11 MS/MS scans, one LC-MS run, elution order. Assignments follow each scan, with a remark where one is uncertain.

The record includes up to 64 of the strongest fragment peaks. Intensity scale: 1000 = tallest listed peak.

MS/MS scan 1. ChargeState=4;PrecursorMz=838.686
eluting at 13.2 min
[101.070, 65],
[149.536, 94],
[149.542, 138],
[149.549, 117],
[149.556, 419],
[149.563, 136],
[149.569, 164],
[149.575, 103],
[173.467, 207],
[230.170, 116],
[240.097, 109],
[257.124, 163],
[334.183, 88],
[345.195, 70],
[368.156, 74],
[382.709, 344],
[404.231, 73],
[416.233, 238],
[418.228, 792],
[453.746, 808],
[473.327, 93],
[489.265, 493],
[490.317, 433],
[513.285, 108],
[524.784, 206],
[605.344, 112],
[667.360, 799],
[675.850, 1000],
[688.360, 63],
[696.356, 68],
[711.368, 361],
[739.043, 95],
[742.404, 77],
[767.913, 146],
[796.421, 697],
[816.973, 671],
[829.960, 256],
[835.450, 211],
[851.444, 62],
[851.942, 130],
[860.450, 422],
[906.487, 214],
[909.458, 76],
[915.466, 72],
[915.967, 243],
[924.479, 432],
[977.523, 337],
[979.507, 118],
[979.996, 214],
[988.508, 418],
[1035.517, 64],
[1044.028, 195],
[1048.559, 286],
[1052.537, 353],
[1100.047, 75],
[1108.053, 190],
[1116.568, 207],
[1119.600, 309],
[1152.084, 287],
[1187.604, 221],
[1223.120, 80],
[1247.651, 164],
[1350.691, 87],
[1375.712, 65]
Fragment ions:
* 490.32 = y3
* 605.34 = y4
* 742.40 = y5
* 1350.69 = y10
* 675.85 = y10^2
* 711.37 = y11^2
* 767.91 = y12^2
* 796.42 = y13^2
* 860.45 = y14^2
* 924.48 = y15^2
* 988.51 = y16^2
* 1052.54 = y17^2
* 1116.57 = y18^2
* 1152.08 = y19^2
* 1187.60 = y20^2
* 1223.12 = y21^2
* 345.20 = b1
* 416.23 = b2
* 513.29 = b3
* 667.36 = b5
* 835.45 = b7
* 906.49 = b8
* 977.52 = b9
* 1048.56 = b10
* 1119.60 = b11
* 1247.65 = b12
* 1375.71 = b13
* 851.44 = y14-H2O^2
* 851.94 = y14-NH3^2
* 915.47 = y15-H2O^2
* 915.97 = y15-NH3^2
* 979.51 = y16-H2O^2
* 980.00 = y16-NH3^2
* 1044.03 = y17-NH3^2
* 1108.05 = y18-NH3^2
* 257.12 = internal QQ
* 101.07 = imm(Q)
* 230.17 = tag ion
Leading candidate: (tmt)-DAPPGPAAAAAQQQQQGLAPPREEHN(deam)GGK(tmt) as its M+1 isotope - 90%
Modified residues: a TMT 6/10/11-plex tag on the N-terminus, deamidation on N26 and a TMT 6/10/11-plex tag on K29 | Chemical formula: C137[13C]8H230N42[15N]2O47 | Theoretical neutral mass: 3349.7169 Da

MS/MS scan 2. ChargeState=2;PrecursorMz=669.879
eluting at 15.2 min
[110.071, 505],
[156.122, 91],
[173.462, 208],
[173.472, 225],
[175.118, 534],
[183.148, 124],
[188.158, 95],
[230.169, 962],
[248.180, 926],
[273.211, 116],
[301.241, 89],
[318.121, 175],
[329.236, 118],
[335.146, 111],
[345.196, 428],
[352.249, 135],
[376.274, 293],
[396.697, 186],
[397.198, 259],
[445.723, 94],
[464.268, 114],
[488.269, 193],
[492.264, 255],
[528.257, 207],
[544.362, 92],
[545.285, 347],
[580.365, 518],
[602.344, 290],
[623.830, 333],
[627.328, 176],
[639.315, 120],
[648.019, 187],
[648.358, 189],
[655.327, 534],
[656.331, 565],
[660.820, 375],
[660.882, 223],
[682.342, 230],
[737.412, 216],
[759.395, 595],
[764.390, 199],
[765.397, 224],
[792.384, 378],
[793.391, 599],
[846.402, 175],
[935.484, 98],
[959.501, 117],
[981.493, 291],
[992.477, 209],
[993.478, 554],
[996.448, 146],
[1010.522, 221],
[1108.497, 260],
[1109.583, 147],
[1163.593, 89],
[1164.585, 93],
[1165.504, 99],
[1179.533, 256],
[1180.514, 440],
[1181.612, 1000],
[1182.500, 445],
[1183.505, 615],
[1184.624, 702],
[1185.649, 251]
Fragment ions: no assignments
Leading candidate: unassigned

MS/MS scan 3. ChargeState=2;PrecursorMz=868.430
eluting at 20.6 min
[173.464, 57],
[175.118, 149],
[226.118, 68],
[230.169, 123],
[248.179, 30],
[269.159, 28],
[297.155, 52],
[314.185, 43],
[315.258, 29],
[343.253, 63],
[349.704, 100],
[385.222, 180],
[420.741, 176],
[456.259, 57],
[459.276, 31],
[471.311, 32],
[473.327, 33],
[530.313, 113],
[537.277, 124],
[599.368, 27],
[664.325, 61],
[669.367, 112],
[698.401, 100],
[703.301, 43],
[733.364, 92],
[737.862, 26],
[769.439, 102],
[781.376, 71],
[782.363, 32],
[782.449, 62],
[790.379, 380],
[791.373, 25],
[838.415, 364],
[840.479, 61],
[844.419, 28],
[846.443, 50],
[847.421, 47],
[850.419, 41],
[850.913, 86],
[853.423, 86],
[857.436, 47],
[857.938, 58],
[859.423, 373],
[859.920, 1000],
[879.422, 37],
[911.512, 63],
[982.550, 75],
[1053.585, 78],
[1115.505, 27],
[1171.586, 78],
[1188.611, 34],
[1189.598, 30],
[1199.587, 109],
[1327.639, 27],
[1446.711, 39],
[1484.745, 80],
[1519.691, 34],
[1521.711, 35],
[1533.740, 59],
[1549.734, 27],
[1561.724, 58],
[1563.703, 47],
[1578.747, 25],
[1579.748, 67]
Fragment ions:
* 175.12 = y1
* 537.28 = y4
* 343.25 = b1
* 471.31 = b2
* 599.37 = b3
* 1199.59 = b9
* 1327.64 = b10
* 315.26 = a1
* 1171.59 = a9
* 859.42 = precursor-H2O^2
* 859.92 = precursor-NH3^2
* 230.17 = tag ion
Leading candidate: (tmt)-LQQGASYAEQFSR + a sodium ion in place of a proton (+21.982 Da) (site open) - 50%

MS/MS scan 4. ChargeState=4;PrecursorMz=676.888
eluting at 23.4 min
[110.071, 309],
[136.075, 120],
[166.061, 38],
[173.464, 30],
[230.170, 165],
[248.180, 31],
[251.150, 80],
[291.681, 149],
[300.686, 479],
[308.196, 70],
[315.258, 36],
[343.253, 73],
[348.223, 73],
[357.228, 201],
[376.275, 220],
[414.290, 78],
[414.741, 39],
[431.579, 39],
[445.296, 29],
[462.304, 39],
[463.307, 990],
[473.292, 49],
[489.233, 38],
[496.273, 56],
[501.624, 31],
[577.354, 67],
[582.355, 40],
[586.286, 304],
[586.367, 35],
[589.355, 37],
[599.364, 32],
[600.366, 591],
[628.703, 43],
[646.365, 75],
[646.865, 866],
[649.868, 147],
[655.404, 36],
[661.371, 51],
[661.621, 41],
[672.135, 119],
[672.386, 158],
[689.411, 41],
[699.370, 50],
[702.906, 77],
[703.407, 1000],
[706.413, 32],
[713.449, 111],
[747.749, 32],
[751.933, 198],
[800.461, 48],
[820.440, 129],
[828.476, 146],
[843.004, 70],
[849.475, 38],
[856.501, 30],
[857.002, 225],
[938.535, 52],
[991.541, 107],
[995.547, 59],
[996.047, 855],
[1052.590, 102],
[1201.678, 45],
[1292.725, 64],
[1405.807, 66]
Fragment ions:
* 376.28 = y1
* 463.31 = y2
* 600.37 = y3
* 300.69 = y3^2
* 713.45 = y4
* 357.23 = y4^2
* 828.48 = y5
* 414.74 = y5^2
* 991.54 = y6
* 496.27 = y6^2
* 1201.68 = y8
* 649.87 = y9^2
* 706.41 = y10^2
* 628.70 = y12^3
* 343.25 = b1
* 414.29 = b2
* 577.35 = b3
* 820.44 = b5
* 589.36 = b6^2
* 1292.73 = b7
* 646.87 = b7^2
* 1405.81 = b8
* 703.41 = b8^2
* 751.93 = b9^2
* 800.46 = b10^2
* 857.00 = b11^2
* 938.54 = b12^2
* 996.05 = b13^2
* 1052.59 = b14^2
* 747.75 = b15^3
* 445.30 = y2-H2O
* 582.36 = y3-H2O
* 291.68 = y3-H2O^2
* 348.22 = y4-H2O^2
* 315.26 = a1
* 672.14 = precursor-H2O^4
* 672.39 = precursor-NH3^4
* 251.15 = internal IH
* 308.20 = internal LPP
* 473.29 = internal DK(tmt)
* 489.23 = internal PIYD
* 586.29 = internal PPIYD
* 699.37 = internal PPIYDI
* 110.07 = imm(H)
* 136.08 = imm(Y)
* 230.17 = tag ion
Leading candidate: (tmt)-IAYQDK(tmt)DLPPIYDIHSK(tmt) as its M+1 isotope - 99%
Modified residues: a TMT 6/10/11-plex tag on the N-terminus, a TMT 6/10/11-plex tag on K6 and a TMT 6/10/11-plex tag on K17 | Chemical formula: C117[13C]12H202N25[15N]3O34 | Theoretical neutral mass: 2702.5252 Da

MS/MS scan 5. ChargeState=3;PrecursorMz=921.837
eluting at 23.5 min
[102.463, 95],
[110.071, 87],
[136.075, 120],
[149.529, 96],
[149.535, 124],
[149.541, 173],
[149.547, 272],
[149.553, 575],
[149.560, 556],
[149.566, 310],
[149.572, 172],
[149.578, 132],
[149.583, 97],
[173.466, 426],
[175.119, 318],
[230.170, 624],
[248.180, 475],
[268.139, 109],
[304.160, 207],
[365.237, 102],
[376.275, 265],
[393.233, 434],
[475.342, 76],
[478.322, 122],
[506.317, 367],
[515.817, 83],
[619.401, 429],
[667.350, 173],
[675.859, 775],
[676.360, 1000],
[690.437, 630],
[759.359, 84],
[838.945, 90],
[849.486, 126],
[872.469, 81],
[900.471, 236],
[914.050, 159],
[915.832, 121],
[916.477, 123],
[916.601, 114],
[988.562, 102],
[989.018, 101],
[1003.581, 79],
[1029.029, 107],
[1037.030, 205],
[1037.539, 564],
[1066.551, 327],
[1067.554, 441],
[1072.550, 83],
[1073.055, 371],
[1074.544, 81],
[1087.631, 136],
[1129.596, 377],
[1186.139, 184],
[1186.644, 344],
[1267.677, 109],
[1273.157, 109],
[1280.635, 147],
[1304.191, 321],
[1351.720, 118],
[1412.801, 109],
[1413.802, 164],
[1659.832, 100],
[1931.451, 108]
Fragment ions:
* 175.12 = y1
* 304.16 = y2
* 759.36 = y6
* 1066.55 = y9
* 1351.72 = y11
* 676.36 = y11^2
* 838.95 = y14^2
* 989.02 = y18^2
* 1037.54 = y19^2
* 1073.06 = y20^2
* 1129.60 = y21^2
* 1186.14 = y22^2
* 393.23 = b1
* 506.32 = b2
* 619.40 = b3
* 690.44 = b4
* 988.56 = b8
* 1087.63 = b9
* 1412.80 = b12
* 849.49 = b14^2
* 667.35 = y11-H2O^2
* 1659.83 = y14-NH3
* 1029.03 = y19-NH3^2
* 365.24 = a1
* 478.32 = a2
* 915.83 = precursor-H2O^3
* 136.08 = imm(Y)
* 230.17 = tag ion
* 1186.64 = y22^2 isotope
* 1413.80 = b12 isotope
Leading candidate: (tmt)-YIIAPGSGVPIDQ(deam)RPPIPTQEER - 60%; (tmt)-YIIAPGSGVPIDQRPPIPTQEER as its M+1 isotope - 30%

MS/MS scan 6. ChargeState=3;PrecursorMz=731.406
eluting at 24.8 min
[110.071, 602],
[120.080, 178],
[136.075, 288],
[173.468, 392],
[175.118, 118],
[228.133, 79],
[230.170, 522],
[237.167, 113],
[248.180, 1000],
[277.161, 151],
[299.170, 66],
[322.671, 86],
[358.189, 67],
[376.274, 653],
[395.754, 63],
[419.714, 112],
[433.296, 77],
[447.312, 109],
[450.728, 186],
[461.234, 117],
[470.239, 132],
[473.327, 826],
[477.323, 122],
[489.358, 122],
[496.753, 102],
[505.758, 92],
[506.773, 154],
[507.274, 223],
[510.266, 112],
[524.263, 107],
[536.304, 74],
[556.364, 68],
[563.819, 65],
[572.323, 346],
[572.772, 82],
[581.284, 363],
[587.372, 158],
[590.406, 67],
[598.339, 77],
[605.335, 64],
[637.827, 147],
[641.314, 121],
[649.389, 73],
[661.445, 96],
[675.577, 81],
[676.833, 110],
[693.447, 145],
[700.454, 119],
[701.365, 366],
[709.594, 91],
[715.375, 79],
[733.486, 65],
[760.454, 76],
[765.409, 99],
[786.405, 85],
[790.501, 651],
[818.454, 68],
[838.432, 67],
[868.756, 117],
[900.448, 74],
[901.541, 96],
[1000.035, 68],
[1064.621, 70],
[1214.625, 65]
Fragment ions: no assignments
Leading candidate: not identified

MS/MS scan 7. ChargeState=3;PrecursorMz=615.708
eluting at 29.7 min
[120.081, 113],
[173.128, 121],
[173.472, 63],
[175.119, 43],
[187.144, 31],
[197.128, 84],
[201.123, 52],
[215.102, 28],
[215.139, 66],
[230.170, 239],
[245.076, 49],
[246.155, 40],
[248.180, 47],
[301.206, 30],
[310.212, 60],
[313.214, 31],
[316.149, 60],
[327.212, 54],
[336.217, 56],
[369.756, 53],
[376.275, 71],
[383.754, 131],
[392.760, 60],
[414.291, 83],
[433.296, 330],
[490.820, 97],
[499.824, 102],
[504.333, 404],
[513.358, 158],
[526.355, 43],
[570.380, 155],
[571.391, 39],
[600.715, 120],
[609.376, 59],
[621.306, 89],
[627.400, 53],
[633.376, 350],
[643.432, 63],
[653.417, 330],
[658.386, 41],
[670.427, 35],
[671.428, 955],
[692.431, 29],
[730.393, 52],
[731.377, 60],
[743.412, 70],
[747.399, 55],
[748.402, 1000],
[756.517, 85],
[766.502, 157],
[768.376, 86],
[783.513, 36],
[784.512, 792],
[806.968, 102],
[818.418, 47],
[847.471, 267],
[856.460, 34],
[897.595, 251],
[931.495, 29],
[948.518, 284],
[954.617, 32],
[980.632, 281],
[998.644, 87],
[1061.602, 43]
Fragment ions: no assignments
Leading candidate: not identified

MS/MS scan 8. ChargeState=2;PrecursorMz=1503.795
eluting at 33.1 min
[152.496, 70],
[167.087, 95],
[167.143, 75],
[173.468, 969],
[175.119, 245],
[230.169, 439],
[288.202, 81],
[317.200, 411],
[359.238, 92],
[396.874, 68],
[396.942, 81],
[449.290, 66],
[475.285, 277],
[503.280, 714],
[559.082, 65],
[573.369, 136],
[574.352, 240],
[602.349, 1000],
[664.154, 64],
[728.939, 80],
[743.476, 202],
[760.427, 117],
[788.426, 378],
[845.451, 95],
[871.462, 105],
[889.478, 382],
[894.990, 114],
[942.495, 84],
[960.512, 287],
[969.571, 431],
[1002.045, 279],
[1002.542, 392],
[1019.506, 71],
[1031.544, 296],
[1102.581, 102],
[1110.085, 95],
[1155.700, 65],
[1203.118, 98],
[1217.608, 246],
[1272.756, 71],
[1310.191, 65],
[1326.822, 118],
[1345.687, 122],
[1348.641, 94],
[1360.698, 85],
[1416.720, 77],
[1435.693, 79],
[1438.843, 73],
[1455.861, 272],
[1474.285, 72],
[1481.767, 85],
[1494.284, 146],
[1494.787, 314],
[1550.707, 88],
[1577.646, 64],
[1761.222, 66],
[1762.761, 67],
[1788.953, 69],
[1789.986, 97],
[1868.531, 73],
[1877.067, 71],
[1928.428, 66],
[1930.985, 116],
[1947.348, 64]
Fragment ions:
* 175.12 = y1
* 288.20 = y2
* 359.24 = y3
* 573.37 = y5
* 743.48 = y7
* 969.57 = y9
* 1326.82 = y10
* 1455.86 = y11
* 1788.95 = y14
* 894.99 = y14^2
* 317.20 = b1
* 503.28 = b2
* 602.35 = b3
* 788.43 = b4
* 889.48 = b5
* 960.51 = b6
* 1031.54 = b7
* 1102.58 = b8
* 1217.61 = b9
* 1348.64 = b10
* 1435.69 = b11
* 1550.71 = b12
* 1438.84 = y11-NH3
* 871.46 = b5-H2O
* 942.50 = b6-H2O
* 475.29 = a2
* 574.35 = a3
* 760.43 = a4
* 1494.28 = precursor-H2O^2
* 1494.79 = precursor-NH3^2
* 230.17 = tag ion
Leading candidate: (tmt)-SWVWTAAADMSDEK(tmt)PEAVTLAIR as its M+1 isotope - 99%
Modified residues: a TMT 6/10/11-plex tag on the N-terminus and a TMT 6/10/11-plex tag on K14 | Chemical formula: C129[13C]8H215N31[15N]2O40S | Theoretical neutral mass: 3004.5734 Da

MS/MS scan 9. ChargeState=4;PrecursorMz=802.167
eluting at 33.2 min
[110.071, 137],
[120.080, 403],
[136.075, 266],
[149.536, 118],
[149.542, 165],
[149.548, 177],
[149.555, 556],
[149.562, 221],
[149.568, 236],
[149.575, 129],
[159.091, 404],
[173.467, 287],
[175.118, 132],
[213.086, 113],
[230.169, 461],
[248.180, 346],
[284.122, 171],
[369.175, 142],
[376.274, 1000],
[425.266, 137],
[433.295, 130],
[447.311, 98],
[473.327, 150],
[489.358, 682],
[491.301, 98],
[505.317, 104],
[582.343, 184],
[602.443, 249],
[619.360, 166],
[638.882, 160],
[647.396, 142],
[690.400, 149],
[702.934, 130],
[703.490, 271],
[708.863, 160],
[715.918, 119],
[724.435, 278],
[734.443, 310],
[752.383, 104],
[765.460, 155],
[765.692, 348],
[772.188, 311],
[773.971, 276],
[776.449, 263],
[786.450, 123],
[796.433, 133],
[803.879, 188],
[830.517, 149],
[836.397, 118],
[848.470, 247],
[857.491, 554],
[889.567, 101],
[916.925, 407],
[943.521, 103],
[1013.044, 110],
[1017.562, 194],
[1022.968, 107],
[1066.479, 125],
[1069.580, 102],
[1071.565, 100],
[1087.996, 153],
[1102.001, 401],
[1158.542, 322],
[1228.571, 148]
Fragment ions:
* 376.27 = y1
* 489.36 = y2
* 602.44 = y3
* 703.49 = y4
* 889.57 = y5
* 836.40 = b5
* 803.88 = b11^2
* 916.93 = b13^2
* 1022.97 = b15^2
* 1066.48 = b16^2
* 1102.00 = b17^2
* 1158.54 = b18^2
* 120.08 = imm(F)
* 159.09 = imm(W)
* 230.17 = tag ion
Leading candidate: (tmt)-SFQEDIEQDREPEPDSALWTLLK(tmt) as its M+1 isotope - 99%
Modified residues: a TMT 6/10/11-plex tag on the N-terminus and a TMT 6/10/11-plex tag on K23 | Chemical formula: C137[13C]8H224N32[15N]2O47 | Theoretical neutral mass: 3203.6392 Da

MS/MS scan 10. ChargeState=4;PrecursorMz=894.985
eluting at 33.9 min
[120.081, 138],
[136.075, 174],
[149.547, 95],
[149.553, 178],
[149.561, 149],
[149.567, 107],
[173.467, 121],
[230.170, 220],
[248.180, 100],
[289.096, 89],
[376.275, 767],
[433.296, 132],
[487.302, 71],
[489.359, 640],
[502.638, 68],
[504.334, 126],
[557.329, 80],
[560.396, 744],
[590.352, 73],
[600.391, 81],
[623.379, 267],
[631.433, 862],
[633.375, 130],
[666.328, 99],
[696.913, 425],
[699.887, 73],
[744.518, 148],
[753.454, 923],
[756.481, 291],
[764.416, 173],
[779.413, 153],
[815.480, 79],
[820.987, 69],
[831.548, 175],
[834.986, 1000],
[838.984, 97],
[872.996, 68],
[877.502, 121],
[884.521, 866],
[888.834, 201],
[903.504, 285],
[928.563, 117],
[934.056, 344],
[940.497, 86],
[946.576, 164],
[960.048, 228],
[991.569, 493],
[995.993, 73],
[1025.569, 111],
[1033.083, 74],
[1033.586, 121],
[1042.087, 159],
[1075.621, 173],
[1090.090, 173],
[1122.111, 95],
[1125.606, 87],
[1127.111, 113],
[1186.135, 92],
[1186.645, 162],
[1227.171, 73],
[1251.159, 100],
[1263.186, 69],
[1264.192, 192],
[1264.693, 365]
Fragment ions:
* 376.28 = y1
* 489.36 = y2
* 560.40 = y3
* 631.43 = y4
* 744.52 = y5
* 831.55 = y6
* 946.58 = y7
* 1075.62 = y8
* 623.38 = b10^2
* 696.91 = b11^2
* 753.45 = b12^2
* 834.99 = b13^2
* 884.52 = b14^2
* 934.06 = b15^2
* 991.57 = b16^2
* 1042.09 = b17^2
* 1122.11 = b18^2
* 1186.14 = b19^2
* 928.56 = y7-H2O
* 1186.65 = y9-H2O
* 1033.08 = b17-H2O^2
* 1033.59 = b17-NH3^2
* 289.10 = internal C(cam)Q
* 120.08 = imm(F)
* 136.08 = imm(Y)
* 230.17 = tag ion
Leading candidate: (tmt)-LSRPAPSPPIFLYVVDTC(cam)QEEDSLAALK(tmt) as its M+2 isotope - 98%
Modified residues: a TMT 6/10/11-plex tag on the N-terminus, carbamidomethylation on C18 and a TMT 6/10/11-plex tag on K28 | Chemical formula: C156[13C]8H262N36[15N]2O48S | Theoretical neutral mass: 3573.9159 Da

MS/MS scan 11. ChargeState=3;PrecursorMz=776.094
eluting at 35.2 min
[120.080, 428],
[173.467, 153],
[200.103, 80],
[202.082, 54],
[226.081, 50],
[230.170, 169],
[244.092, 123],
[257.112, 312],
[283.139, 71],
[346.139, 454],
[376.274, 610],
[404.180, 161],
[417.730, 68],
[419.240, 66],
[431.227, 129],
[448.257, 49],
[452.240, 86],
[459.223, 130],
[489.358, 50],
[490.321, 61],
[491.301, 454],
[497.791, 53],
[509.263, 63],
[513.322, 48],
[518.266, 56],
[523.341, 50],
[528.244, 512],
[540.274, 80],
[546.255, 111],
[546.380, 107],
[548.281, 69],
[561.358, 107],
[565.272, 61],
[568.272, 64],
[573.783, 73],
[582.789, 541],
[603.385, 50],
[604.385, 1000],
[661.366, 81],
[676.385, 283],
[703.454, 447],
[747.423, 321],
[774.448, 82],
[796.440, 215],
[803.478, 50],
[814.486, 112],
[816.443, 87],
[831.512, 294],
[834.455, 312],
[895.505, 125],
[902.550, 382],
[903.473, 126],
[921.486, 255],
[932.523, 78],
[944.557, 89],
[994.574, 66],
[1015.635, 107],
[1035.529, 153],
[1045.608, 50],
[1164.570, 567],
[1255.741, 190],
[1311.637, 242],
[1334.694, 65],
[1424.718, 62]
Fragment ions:
* 376.27 = y1
* 491.30 = y2
* 604.39 = y3
* 703.45 = y4
* 831.51 = y5
* 902.55 = y6
* 1015.64 = y7
* 490.32 = b2
* 561.36 = b3
* 676.39 = b4
* 747.42 = b5
* 834.46 = b6
* 921.49 = b7
* 1035.53 = b8
* 1164.57 = b9
* 1311.64 = b10
* 1424.72 = b11
* 814.49 = y5-NH3
* 816.44 = b6-H2O
* 903.47 = b7-H2O
* 200.10 = internal AQ
* 202.08 = internal SN
* 226.08 = internal NE-H2O
* 244.09 = internal NE
* 120.08 = imm(F)
* 230.17 = tag ion
Leading candidate: (tmt)-FLADASSNEFLAQVLDK(tmt) - 99%
Modified residues: a TMT 6/10/11-plex tag on the N-terminus and a TMT 6/10/11-plex tag on K17 | Chemical formula: C100[13C]8H170N22[15N]2O32 | Theoretical neutral mass: 2325.2622 Da

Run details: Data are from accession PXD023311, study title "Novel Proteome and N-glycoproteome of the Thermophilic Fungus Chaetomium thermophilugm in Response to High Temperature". The analysed material came from Thermochaetoides thermophila. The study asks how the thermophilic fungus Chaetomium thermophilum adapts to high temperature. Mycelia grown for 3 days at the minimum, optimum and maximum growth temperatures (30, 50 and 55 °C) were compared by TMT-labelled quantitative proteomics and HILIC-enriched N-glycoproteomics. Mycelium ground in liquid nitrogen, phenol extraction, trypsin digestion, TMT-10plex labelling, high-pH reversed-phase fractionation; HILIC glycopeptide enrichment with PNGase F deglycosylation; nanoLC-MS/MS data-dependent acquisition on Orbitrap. Sample conditions: strain: CGMCC 3.17990; material: mycelium; medium: CCM medium; time: 3 days growth; temperature: 30, 50 and 55 °C mixed in one TMT set; fraction: 8. The enzyme used for digestion was trypsin. Instrument: Q Exactive Plus; fragmentation: HCD.